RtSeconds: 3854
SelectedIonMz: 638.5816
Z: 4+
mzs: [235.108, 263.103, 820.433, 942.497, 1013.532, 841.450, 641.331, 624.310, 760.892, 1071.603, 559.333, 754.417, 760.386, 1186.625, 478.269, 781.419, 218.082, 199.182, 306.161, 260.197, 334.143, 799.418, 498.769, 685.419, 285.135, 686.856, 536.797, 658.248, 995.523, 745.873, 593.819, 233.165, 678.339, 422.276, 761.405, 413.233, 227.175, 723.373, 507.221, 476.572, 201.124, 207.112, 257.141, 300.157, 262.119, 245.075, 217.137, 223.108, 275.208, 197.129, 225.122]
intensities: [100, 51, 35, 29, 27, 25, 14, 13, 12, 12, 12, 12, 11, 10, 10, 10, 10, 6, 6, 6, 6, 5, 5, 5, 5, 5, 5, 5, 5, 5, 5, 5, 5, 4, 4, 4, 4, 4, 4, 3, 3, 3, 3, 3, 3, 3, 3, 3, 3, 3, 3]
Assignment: ASFNSGELLLFWDGQDVIHFKK - 90%
Precursor error: +2.6 ppm
Bonds covered: 8 of 21
Taxon: Mus musculus
Residues the ladder does not order: A1-S5, G6-L10, G14-I18
Matched peaks:
- y2 +KK, 275.208
- y3 +F, 422.276
- y4 +H, 559.333
- y9, 1071.603
- y10 +D, 1186.625
- y10++, 593.819
- y11++ +W, 686.856
- y12++ +F, 760.386
- b5, 507.221
- y11-NH3++, 678.339
- y12++ isotope, 760.892

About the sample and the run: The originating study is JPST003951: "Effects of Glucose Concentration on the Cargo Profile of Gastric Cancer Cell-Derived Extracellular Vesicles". Sample origin: Mus musculus. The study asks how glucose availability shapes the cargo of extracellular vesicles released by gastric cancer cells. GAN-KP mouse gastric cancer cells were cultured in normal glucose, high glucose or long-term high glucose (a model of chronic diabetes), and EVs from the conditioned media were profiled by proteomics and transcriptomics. Protein cleavage by trypsin. Instrument | Q Exactive.